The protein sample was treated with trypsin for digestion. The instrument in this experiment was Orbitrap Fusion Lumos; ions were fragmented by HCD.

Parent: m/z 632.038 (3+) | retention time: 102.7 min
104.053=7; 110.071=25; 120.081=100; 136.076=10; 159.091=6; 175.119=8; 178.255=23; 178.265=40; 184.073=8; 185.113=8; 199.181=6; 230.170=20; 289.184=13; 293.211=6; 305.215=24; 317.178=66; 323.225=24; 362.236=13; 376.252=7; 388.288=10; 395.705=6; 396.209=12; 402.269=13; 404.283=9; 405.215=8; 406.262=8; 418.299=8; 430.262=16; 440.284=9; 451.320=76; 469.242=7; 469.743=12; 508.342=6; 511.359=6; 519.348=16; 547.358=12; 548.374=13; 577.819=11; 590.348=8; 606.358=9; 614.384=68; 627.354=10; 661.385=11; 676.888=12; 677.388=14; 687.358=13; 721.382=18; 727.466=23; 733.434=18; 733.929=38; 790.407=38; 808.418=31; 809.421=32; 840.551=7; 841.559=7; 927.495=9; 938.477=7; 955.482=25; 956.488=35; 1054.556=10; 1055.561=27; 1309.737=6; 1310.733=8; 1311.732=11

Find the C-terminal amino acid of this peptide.
K, that is, lysine.

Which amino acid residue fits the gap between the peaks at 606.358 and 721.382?
Spacing 115.024 -> aspartate (D), residue mass 115.027.

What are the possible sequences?
(+304.21)-GPFDSFVILYK(+304.21) [99%]

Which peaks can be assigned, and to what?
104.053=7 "?"; 110.071=25 "?"; 120.081=100 "immonium F"; 136.076=10 "immonium Y"; 159.091=6 "?"; 175.119=8 "?"; 178.255=23 "?"; 178.265=40 "?"; 184.073=8 "?"; 185.113=8 "?"; 199.181=6 "?"; 230.170=20 "?"; 289.184=13 "?"; 293.211=6 "?"; 305.215=24 "cleaved tag"; 317.178=66 "?"; 323.225=24 "?"; 362.236=13 "b1"; 376.252=7 "?"; 388.288=10 "?"; 395.705=6 "?"; 396.209=12 "?"; 402.269=13 "?"; 404.283=9 "?"; 405.215=8 "?"; 406.262=8 "?"; 418.299=8 "?"; 430.262=16 "?"; 440.284=9 "?"; 451.320=76 "y1"; 469.242=7 "?"; 469.743=12 "?"; 508.342=6 "?"; 511.359=6 "?"; 519.348=16 "?"; 547.358=12 "?"; 548.374=13 "?"; 577.819=11 "?"; 590.348=8 "?"; 606.358=9 "b3"; 614.384=68 "y2"; 627.354=10 "?"; 661.385=11 "?"; 676.888=12 "?"; 677.388=14 "?"; 687.358=13 "?"; 721.382=18 "b4"; 727.466=23 "y3"; 733.434=18 "?"; 733.929=38 "?"; 790.407=38 "b5-H2O"; 808.418=31 "b5"; 809.421=32 "b5 M+1"; 840.551=7 "y4"; 841.559=7 "y4 M+1"; 927.495=9 "a6"; 938.477=7 "?"; 955.482=25 "b6"; 956.488=35 "?"; 1054.556=10 "b7"; 1055.561=27 "?"; 1309.737=6 "?"; 1310.733=8 "?"; 1311.732=11 "?"

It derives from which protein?
Tenascin XB (Tnxb, A0A5F8MPH8), residues 1509 to 1519 (not unique: other genes encoding it, 1).

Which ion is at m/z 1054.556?
m/z 1054.556, ion b7, the first 7 residues (GPFDSFV), charge 1+.